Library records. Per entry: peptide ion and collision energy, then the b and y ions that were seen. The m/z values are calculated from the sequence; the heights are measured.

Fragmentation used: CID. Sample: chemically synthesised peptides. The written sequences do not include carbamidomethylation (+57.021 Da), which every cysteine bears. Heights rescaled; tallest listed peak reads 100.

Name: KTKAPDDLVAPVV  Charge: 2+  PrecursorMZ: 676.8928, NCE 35
  217.15[1] "y2"
  230.15[1] "b2"
  314.21[35] "y3"
  321.18[1] "b6 2+"
  358.24[2] "b3"
  385.24[16] "y4"
  429.28[4] "b4"
  435.24[1] "b8 2+"
  484.31[2] "y5"
  484.77[2] "b9 2+"
  520.29[4] "b10 2+"
  526.33[2] "b5"
  562.32[1] "y11 2+"
  568.82[18] "b11 2+"
  597.40[5] "y6"
  612.85[2] "y12 2+"
  618.35[67] "b12 2+"
  641.36[6] "b6"
  712.42[1] "y7"
  756.39[11] "b7"
  827.45[1] "y8"
  869.47[5] "b8"
  924.50[7] "y9"
  968.54[37] "b9"
  995.54[3] "y10"
  1039.58[100] "b10"
  1123.64[2] "y11"
  1136.63[1] "b11"
  1224.68[4] "y12"
  1235.70[1] "b12"

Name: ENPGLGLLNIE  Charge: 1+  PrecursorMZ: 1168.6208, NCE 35
  375.19[1] "y3"
  398.17[1] "b4"
  488.27[1] "y4"
  511.25[4] "b5"
  568.27[1] "b6"
  601.36[1] "y5"
  658.38[5] "y6"
  681.36[6] "b7"
  771.46[2] "y7"
  794.44[13] "b8"
  828.48[1] "y8"
  908.48[15] "b9"
  925.54[100] "y9"
  1021.57[45] "b10"
  1039.58[1] "y10"

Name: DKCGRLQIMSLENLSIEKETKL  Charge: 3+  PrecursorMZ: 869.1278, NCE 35
  244.13[2] "b2"
  245.65[1] "y4 2+"
  260.20[2] "y2"
  309.14[2] "b5 2+"
  361.24[15] "y3"
  374.22[2] "y6 2+"
  404.16[2] "b3"
  429.72[4] "b7 2+"
  461.18[6] "b4"
  474.27[5] "y8 2+"
  486.26[12] "b8 2+"
  490.29[10] "y4"
  530.82[2] "y9 2+"
  587.84[15] "y10 2+"
  595.29[17] "b10 2+"
  617.28[8] "b5"
  618.38[28] "y5"
  651.84[24] "b11 2+"
  652.36[14] "y11 2+"
  716.36[24] "b12 2+"
  730.37[20] "b6"
  747.42[60] "y6"
  773.38[52] "b13 2+"
  858.43[15] "b7"
  860.51[69] "y7"
  873.44[5] "b15 2+"
  874.48[8] "y15 2+"
  929.98[25] "b16 2+"
  938.51[4] "y16 2+"
  947.54[64] "y8"
  971.51[26] "b8"
  995.05[36] "y17 2+"
  1058.55[28] "b18 2+"
  1060.62[16] "y9"
  1073.10[9] "y18 2+"
  1102.55[24] "b9"
  1123.07[84] "b19 2+"
  1173.59[100] "b20 2+"
  1174.67[52] "y10"
  1181.63[19] "y20 2+"
  1189.58[48] "b10"
  1237.64[11] "b21 2+"
  1245.67[5] "y21 2+"
  1302.67[7] "b11"
  1303.71[26] "y11"
  1416.79[4] "y12"
  1431.71[7] "b12"
  1503.83[7] "y13"
  1545.75[3] "b13"
  1634.87[1] "y14"
  1658.84[3] "b14"
  1745.87[1] "b15"
  1747.95[1] "y15"
  1987.99[1] "b17"

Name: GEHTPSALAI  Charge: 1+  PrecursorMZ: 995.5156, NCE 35
  316.22[1] "y3"
  324.13[1] "b3"
  387.26[1] "y4"
  425.18[13] "b4"
  474.29[1] "y5"
  522.23[1] "b5"
  571.34[55] "y6"
  609.26[4] "b6"
  672.39[14] "y7"
  680.30[16] "b7"
  793.38[68] "b8"
  809.45[27] "y8"
  864.42[100] "b9"
  938.49[1] "y9"

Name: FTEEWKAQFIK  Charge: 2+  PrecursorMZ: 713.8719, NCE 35
  249.12[6] "b2"
  260.20[10] "y2"
  303.68[1] "y5 2+"
  367.73[1] "y6 2+"
  378.17[6] "b3"
  407.27[24] "y3"
  460.77[9] "y7 2+"
  507.21[22] "b4"
  525.29[5] "y8 2+"
  535.32[23] "y4"
  584.28[7] "b9 2+"
  589.81[72] "y9 2+"
  606.36[92] "y5"
  640.34[57] "y10 2+"
  693.29[28] "b5"
  734.46[80] "y6"
  821.38[7] "b6"
  892.42[22] "b7"
  920.54[100] "y7"
  1020.48[26] "b8"
  1049.58[50] "y8"
  1167.55[41] "b9"
  1178.62[42] "y9"
  1279.67[2] "y10"
  1280.63[58] "b10"

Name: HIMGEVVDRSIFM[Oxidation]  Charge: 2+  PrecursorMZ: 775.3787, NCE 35
  251.15[25] "b2"
  313.12[22] "y2"
  334.17[1] "b6 2+"
  382.19[17] "b3"
  383.70[1] "b7 2+"
  392.69[1] "y6 2+"
  426.21[5] "y3"
  439.21[4] "b4"
  441.21[1] "b8 2+"
  442.22[2] "y7 2+"
  513.24[8] "y4"
  519.26[2] "b9 2+"
  556.28[1] "y9 2+"
  562.78[14] "b10 2+"
  568.25[15] "b5"
  584.79[2] "y10 2+"
  619.32[21] "b11 2+"
  650.31[4] "y11 2+"
  667.32[29] "b6"
  669.34[24] "y5"
  692.86[100] "b12 2+"
  706.85[2] "y12 2+"
  766.39[35] "b7"
  784.37[14] "y6"
  881.42[18] "b8"
  883.43[38] "y7"
  982.50[25] "y8"
  1037.52[9] "b9"
  1111.55[6] "y9"
  1124.55[8] "b10"
  1168.57[47] "y10"
  1237.64[48] "b11"
  1299.61[77] "y11"
  1384.70[13] "b12"
  1412.69[1] "y12"

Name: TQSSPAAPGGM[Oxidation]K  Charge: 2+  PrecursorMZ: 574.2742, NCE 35
  230.11[40] "b2"
  294.15[1] "y2"
  317.15[8] "b3"
  324.16[1] "y7 2+"
  351.17[4] "y3"
  372.69[2] "y8 2+"
  404.18[13] "b4"
  408.19[2] "y4"
  416.21[1] "y9 2+"
  459.72[1] "y10 2+"
  501.23[1] "b5"
  505.24[63] "y5"
  523.75[3] "y11 2+"
  643.30[22] "b7"
  647.32[3] "y7"
  740.36[1] "b8"
  744.37[86] "y8"
  797.38[1] "b9"
  831.40[26] "y9"
  854.40[2] "b10"
  918.43[100] "y10"
  1001.44[2] "b11"

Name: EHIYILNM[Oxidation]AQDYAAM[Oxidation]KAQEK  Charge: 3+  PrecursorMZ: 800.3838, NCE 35
  238.13[1] "y4 2+"
  267.11[9] "b2"
  276.16[2] "y2"
  302.18[1] "y5 2+"
  380.19[15] "b3"
  385.22[1] "b6 2+"
  404.21[1] "y3"
  411.21[2] "y7 2+"
  442.24[1] "b7 2+"
  446.73[1] "y8 2+"
  475.25[3] "y4"
  515.75[1] "b8 2+"
  528.26[8] "y9 2+"
  543.26[6] "b4"
  551.27[1] "b9 2+"
  585.78[3] "y10 2+"
  603.35[2] "y5"
  615.30[1] "b10 2+"
  649.81[1] "y11 2+"
  656.34[6] "b5"
  672.82[2] "b11 2+"
  685.32[4] "y12 2+"
  750.38[4] "y6"
  754.35[2] "b12 2+"
  758.84[5] "y13 2+"
  769.42[12] "b6"
  789.87[8] "b13 2+"
  815.86[30] "y14 2+"
  821.42[3] "y7"
  825.39[1] "b14 2+"
  872.41[79] "y15 2+"
  883.47[2] "b7"
  892.46[2] "y8"
  928.95[41] "y16 2+"
  998.47[1] "b17 2+"
  1010.48[100] "y17 2+"
  1030.50[1] "b8"
  1055.52[3] "y9"
  1062.50[1] "b18 2+"
  1101.54[1] "b9"
  1135.55[1] "y19 2+"
  1170.55[2] "y10"
  1229.60[1] "b10"
  1298.60[1] "y11"
  1344.63[1] "b11"
  1369.64[1] "y12"
  1516.68[1] "y13"
  1578.73[1] "b13"
  1630.72[1] "y14"
  1649.76[1] "b14"
  1796.80[1] "b15"

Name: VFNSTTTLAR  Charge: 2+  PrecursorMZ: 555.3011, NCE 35
  175.12[3] "y1"
  246.16[9] "y2"
  247.14[27] "b2"
  281.17[1] "y5 2+"
  359.24[7] "y3"
  361.19[14] "b3"
  375.21[1] "y7 2+"
  432.23[8] "y8 2+"
  448.22[11] "b4"
  460.29[15] "y4"
  505.77[9] "y9 2+"
  549.27[2] "b5"
  561.34[27] "y5"
  650.31[4] "b6"
  662.38[29] "y6"
  749.42[31] "y7"
  751.36[2] "b7"
  863.46[100] "y8"
  864.45[32] "b8"
  935.48[3] "b9"
  1010.53[4] "y9"

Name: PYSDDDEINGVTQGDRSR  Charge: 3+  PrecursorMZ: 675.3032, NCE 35
  209.63[1] "y3 2+"
  261.12[4] "b2"
  262.15[1] "y2"
  267.14[1] "y4 2+"
  295.65[1] "y5 2+"
  348.16[1] "b3"
  410.21[1] "y7 2+"
  418.25[1] "y3"
  463.18[2] "b4"
  488.25[1] "y9 2+"
  533.28[1] "y4"
  545.27[3] "y10 2+"
  578.21[3] "b5"
  590.30[1] "y5"
  601.82[5] "y11 2+"
  666.34[12] "y12 2+"
  693.24[1] "b6"
  718.36[1] "y6"
  723.85[12] "y13 2+"
  781.36[13] "y14 2+"
  819.41[1] "y7"
  822.28[1] "b7"
  838.88[11] "y15 2+"
  881.88[1] "b16 2+"
  882.39[100] "y16 2+"
  918.48[1] "y8"
  925.40[1] "b17 2+"
  963.92[32] "y17 2+"
  975.50[1] "y9"
  1049.41[1] "b9"
  1089.54[1] "y10"
  1106.43[1] "b10"
  1202.62[1] "y11"
  1205.50[1] "b11"
  1306.54[1] "b12"
  1606.65[1] "b15"

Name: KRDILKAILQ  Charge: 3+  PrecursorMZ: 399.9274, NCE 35
  147.08[22] "y1"
  200.62[5] "b3 2+"
  257.16[2] "b4 2+"
  260.16[6] "y2"
  285.20[1] "b2"
  313.70[3] "b5 2+"
  343.23[1] "y6 2+"
  373.24[2] "y3"
  377.75[2] "b6 2+"
  400.23[1] "b3"
  413.27[2] "b7 2+"
  444.28[1] "y4"
  469.81[21] "b8 2+"
  513.31[2] "b4"
  526.35[100] "b9 2+"
  535.34[7] "y9 2+"
  572.38[6] "y5"
  626.40[2] "b5"
  685.46[2] "y6"
  754.49[1] "b6"
  798.54[3] "y7"
  825.53[1] "b7"
  938.61[1] "b8"

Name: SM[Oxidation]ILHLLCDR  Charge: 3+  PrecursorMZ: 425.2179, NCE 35
  175.12[2] "y1"
  225.59[1] "y3 2+"
  235.07[10] "b2"
  282.13[1] "y4 2+"
  290.15[1] "y2"
  299.65[3] "b5 2+"
  338.68[5] "y5 2+"
  348.16[4] "b3"
  356.20[3] "b6 2+"
  407.21[17] "y6 2+"
  412.74[2] "b7 2+"
  450.18[13] "y3"
  461.24[1] "b4"
  463.75[15] "y7 2+"
  492.75[1] "b8 2+"
  520.29[100] "y8 2+"
  550.27[2] "b9 2+"
  563.26[8] "y4"
  593.81[6] "y9 2+"
  598.30[5] "b5"
  676.34[6] "y5"
  711.39[1] "b6"
  813.40[1] "y6"
  824.47[1] "b7"
  926.49[1] "y7"